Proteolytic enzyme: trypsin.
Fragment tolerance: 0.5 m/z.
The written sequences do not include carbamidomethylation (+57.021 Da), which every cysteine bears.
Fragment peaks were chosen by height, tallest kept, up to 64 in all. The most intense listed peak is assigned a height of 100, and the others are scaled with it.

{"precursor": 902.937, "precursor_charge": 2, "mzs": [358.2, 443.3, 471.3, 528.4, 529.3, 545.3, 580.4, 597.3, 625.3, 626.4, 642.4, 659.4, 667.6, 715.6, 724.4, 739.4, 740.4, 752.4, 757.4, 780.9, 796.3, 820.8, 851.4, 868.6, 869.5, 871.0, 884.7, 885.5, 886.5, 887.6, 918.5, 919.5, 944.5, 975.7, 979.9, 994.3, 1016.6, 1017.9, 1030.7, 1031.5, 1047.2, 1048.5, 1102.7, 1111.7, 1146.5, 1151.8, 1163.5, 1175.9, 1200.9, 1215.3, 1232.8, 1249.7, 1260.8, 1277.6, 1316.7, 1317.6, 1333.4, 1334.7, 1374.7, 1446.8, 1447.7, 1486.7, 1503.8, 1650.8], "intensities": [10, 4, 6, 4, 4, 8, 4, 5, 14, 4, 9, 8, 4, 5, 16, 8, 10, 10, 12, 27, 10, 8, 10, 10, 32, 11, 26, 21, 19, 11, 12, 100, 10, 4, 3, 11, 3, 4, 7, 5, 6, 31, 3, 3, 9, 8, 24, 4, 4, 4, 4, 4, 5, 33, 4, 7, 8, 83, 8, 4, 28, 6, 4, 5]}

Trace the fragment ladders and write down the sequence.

The 2+ precursor at m/z 902.937 corresponds to a neutral mass of 1803.859 Da.

y ladder (C-terminus first), start = water + proton (19.018):
y? 545.3: +526.3 = residues not identified by this step
y? 659.4: +114.1 = N
y? 919.5: +260.1 = a gap (could be E + M, or F + L/I, or L/I + M(+15.99), or P + Y, in either order)
y? 1048.5: +129.0 = E
y? 1163.5: +115.0 = D
y? 1277.6: +114.1 = N
y? 1334.7: +57.1 = G
y? 1447.7: +113.0 = L/I
Gap between the last y ion and the whole peptide (MH+): 357.2 = residues not identified by this step

The b ions, taken from the N-terminus, build up from a proton (1.007):
b? 358.2: +357.2 = residues not identified by this step
b? 471.3: +113.1 = L/I
b? 528.4: +57.1 = G
b? 642.4: +114.0 = N
b? 757.4: +115.0 = D
b? 1374.7: +617.3 = residues not identified by this step
b? 1503.8: +129.1 = E
b? 1650.8: +147.0 = F
MH+ less water exceeds the last b ion by 136.1, corresponding to residues not identified by this step

Between the cleavages of b 1374.7 and y 545.3, by the precursor mass: 114.1 = N

That gives [gap 357.2]LGNDE[gap 260.1]NNEF[gap 136.1]; these steps do not settle the rest. Mass does not tell L from I, so L stands for either.

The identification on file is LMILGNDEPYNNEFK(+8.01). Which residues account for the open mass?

357.2 Da is LMI, whose residues add up to 357.209.
260.1 Da is PY, whose residues add up to 260.116.
136.1 Da is K(+8.01), whose residues add up to 136.109.
Peptide mass: 1803.859 Da (calculated).

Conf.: 99%
Peak identities: b3 358.2; a4 443.3; b4 471.3; b5 528.4; y4 545.3; b6-17 625.3; b6-17 M+1 626.4; b6 642.4; y5 659.4; y12(2+) 724.4; b7-18 739.4; b7-17 740.4; b7 757.4; y13(2+) 780.9; b8-17 869.5; y7 919.5; y8 1048.5; y9-17 or b10 1146.5; y9 1163.5; y10 1277.6; y11-18 1316.7; y11-17 1317.6; y11 1334.7; b12 1374.7; y12 1447.7; b13-17 1486.7; b13 1503.8; b14 1650.8